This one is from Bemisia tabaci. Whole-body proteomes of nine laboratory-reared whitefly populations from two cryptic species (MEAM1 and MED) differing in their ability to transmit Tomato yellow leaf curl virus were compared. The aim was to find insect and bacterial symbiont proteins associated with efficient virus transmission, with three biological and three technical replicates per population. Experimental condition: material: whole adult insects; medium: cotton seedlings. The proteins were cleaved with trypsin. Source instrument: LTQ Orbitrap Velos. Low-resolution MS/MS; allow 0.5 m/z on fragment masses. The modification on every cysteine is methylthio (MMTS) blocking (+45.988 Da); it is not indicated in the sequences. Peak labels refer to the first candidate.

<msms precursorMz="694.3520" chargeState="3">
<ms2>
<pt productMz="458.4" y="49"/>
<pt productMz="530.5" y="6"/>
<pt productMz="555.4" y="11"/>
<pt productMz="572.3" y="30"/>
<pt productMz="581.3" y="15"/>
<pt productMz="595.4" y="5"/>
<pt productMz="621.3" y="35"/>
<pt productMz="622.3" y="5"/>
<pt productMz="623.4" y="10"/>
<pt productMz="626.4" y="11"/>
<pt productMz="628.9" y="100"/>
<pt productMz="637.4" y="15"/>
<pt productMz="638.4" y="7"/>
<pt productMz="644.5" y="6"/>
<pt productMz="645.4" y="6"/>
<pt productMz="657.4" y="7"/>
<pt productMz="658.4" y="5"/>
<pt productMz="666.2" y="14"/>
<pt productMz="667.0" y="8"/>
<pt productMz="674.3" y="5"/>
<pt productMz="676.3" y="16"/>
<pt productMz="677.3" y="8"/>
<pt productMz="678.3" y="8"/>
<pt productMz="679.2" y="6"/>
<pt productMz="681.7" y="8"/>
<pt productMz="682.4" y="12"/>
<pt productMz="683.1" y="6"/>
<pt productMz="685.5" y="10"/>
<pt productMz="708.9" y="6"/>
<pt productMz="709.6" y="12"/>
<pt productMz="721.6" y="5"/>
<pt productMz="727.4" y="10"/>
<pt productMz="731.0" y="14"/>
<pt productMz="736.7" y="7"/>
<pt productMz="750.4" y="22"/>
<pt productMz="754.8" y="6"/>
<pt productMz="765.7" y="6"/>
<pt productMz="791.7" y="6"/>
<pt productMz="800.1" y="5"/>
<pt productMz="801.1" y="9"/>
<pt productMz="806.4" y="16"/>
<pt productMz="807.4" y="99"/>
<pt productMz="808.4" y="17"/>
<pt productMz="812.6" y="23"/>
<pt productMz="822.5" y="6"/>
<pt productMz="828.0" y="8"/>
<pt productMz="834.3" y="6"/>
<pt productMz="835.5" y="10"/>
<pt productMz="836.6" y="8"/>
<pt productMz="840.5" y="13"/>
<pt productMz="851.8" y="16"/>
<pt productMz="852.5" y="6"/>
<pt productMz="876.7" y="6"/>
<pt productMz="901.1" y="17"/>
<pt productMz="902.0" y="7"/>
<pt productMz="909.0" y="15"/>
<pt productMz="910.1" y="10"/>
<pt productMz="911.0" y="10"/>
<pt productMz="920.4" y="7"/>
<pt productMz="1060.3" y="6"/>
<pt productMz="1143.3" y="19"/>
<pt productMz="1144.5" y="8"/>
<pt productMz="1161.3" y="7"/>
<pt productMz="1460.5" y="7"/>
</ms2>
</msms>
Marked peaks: 458.4 = y4; 621.3 = y5; 750.4 = y6; 807.4 = y7; 920.4 = y8; 555.4 = b5; 626.4 = b6; 727.4 = b7; 840.5 = b8; 581.3 = b11 2+; 666.2 = b13 2+; 731.0 = b14 2+; 812.6 = b15 2+; 822.5 = b8-H2O; 572.3 = b11-H2O 2+; 628.9 = b12-H2O 2+; 657.4 = b13-H2O 2+; 622.3 = y5 M+1; 808.4 = y7 M+1
Suggested sequence: IAEQIATLCATLGEYPSVR
Confidence: high
Not ruled out: -
Formula: C90H149N23O29S2 | Calculated mass: 2080.0333 Da | Cleavages seen: 9 of 18 | From protein: Protein ROP (BEMITA_LOCUS4589, A0A9P0CDE1) | Residues: 172-190 | Organism: Bemisia tabaci | Observed mass: 2080.034 Da